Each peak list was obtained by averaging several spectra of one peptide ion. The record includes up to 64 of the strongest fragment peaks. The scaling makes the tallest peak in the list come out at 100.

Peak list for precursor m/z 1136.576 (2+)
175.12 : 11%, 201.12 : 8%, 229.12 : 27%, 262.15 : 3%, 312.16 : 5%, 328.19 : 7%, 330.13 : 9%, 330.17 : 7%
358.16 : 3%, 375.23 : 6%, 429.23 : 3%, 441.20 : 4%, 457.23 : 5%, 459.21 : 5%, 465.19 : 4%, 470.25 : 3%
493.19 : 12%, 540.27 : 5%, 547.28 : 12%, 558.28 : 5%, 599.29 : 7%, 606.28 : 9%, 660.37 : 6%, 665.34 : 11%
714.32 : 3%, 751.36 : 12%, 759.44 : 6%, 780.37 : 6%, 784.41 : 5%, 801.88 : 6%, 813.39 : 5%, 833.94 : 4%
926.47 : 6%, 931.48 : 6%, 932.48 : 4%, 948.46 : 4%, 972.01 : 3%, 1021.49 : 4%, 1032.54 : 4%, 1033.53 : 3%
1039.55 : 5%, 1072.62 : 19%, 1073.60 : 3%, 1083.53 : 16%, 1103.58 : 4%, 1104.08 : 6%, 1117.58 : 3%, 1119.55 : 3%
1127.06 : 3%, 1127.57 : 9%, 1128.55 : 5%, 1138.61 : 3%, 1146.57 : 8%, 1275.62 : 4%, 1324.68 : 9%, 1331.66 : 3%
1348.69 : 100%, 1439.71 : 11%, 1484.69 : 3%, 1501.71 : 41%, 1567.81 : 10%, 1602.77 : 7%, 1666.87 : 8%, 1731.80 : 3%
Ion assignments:
175.12 → y_1
328.19 → internal IVD
330.13 → b_3
457.23 → internal IVDE
465.19 → a_4
470.25 → y_4
493.19 → b_4
599.29 → y_5
606.28 → b_5
665.34 → b_12-17^2
714.32 → y_6
784.41 → y_14^2
813.39 → y_7
833.94 → y_15^2
926.47 → y_8
948.46 → b_8
972.01 → y_17^2
1039.55 → y_9
1127.57 → prec-18^2
1138.61 → y_10
1324.68 → y_12
1439.71 → y_13
1567.81 → y_14
1666.87 → y_15
Leading candidate: DVDYIVKDGEVIIVDEHTGR - 99%
Mods: none
Formula: C99H158N26O35
Monoisotopic mass: 2271.1383 Da
Source protein: Protein translocase subunit SecA (secA, P10408)
Location: 323-342
Protein's organism: Escherichia coli

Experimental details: The sample comes from Escherichia coli. Precursors were fragmented using HCD.